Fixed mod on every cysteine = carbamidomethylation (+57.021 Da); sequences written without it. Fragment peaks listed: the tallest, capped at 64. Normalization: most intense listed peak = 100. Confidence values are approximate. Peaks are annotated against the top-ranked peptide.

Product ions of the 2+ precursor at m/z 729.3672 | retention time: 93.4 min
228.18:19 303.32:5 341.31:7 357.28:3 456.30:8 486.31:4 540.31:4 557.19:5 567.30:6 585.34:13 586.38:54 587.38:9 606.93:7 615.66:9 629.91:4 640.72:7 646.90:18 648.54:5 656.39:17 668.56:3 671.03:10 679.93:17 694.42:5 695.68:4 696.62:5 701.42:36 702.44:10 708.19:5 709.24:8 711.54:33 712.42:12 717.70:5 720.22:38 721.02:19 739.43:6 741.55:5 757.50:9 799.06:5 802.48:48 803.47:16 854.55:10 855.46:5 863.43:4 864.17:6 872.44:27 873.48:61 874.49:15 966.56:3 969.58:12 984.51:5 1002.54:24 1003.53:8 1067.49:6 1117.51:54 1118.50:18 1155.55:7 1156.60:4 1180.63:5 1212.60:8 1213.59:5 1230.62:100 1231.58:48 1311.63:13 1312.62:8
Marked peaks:
303.32  y3
586.38  y5
701.42  y6
802.48  y7
873.48  y8
1002.54  y9
1117.51  y10
1230.62  y11
679.93  y12^2+
228.18  b2
341.31  b3
456.30  b4
585.34  b5
656.39  b6
757.50  b7
872.44  b8
969.58  b9
1155.55  b10
1212.60  b11
1311.63  b12
984.51  y9-H2O
671.03  y12-H2O^2+
567.30  b5-H2O
739.43  b7-H2O
854.55  b8-H2O
720.22  precursor-H2O^2+
587.38  y5 M+1
702.44  y6 M+1
803.47  y7 M+1
874.49  y8 M+1
1003.53  y9 M+1
1118.50  y10 M+1
1156.60  b10 M+1
1231.58  y11 M+1
1312.62  b12 M+1
Call: VQLDEATDPWGVK (0.99)
Modified residues: none | Elemental formula: C65H100N16O22 | Theoretical neutral mass: 1456.7198 Da | Precursor error: +0.0 ppm | Bond coverage: 12 of 12 | Precursor neutral mass: 1456.720 Da | Order not shown by the fragments: none

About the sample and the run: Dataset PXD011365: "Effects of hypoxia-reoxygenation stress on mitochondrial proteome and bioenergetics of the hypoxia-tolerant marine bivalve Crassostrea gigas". Sample source (organism): Magallana gigas. Experimental condition: material: gill mitochondria; extract: phosphoprotein-enriched mitochondrial proteins. enzyme=trypsin. Fragmentation mode: CID. Fragment masses are of low resolution, good to about 0.5 m/z.